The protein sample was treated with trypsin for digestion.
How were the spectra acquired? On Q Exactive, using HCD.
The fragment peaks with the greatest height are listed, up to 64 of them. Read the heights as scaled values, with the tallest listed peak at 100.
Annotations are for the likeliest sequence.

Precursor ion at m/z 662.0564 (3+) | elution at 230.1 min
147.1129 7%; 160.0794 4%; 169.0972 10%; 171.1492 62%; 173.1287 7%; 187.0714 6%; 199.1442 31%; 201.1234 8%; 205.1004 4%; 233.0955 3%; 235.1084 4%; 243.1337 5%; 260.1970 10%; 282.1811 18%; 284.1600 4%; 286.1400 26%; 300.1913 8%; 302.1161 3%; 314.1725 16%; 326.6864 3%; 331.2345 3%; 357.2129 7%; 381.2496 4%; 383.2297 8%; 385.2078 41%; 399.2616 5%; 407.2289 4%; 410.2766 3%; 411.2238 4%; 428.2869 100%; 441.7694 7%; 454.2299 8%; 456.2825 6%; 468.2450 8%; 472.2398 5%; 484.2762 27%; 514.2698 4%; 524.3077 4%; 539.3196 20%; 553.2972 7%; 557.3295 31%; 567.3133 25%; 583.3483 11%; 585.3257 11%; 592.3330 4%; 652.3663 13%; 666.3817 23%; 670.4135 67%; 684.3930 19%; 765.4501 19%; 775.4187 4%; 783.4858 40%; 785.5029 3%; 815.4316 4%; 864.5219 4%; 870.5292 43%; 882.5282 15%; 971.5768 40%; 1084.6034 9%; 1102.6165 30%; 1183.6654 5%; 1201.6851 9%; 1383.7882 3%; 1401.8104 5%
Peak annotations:
- 147.11: y1 +K
- 260.20: y2 +L
- 331.23: y3 +A
- 428.29: y4 +P
- 557.33: y5 +E
- 670.41: y6 +L
- 870.53: y8 +SL
- 971.58: y9 +T
- 1102.62: y10 +M
- 1201.69: y11 +V
- 1401.81: y13 +SL
- 199.14: b2 +VV
- 314.17: b3 +D
- 385.21: b4 +A
- 484.28: b5 +V
- 583.35: b6 +V
- 882.53: b9 +SLV
- 410.28: y4-18
- 539.32: y5-18
- 1084.60: y10-18
- 1183.67: y11-18
- 1383.79: y13-18
- 652.37: b7-18
- 765.45: b8-18
- 864.52: b9-18
- 171.15: a2
- 357.21: a4
- 456.28: a5
- 169.10: int PA
- 173.13: int SL-28
- 187.07: int DA
- 201.12: int SL
- 205.10: int MT-28
- 233.10: int MT
- 243.13: int LE
- 282.18: int PAL
- 286.14: int VDA
- 300.19: int VSL
- 399.26: int VVSL
- 411.22: int LEPA
Assignment: VVDAVVSLVMTSLLEPALK
Confidence in the match: 99%
Not ruled out: none
PTMs: none
Intensity explained: 78%
Bond coverage: 15 of 18
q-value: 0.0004
Order not fixed by the main ion series: S7-L8, S12-L13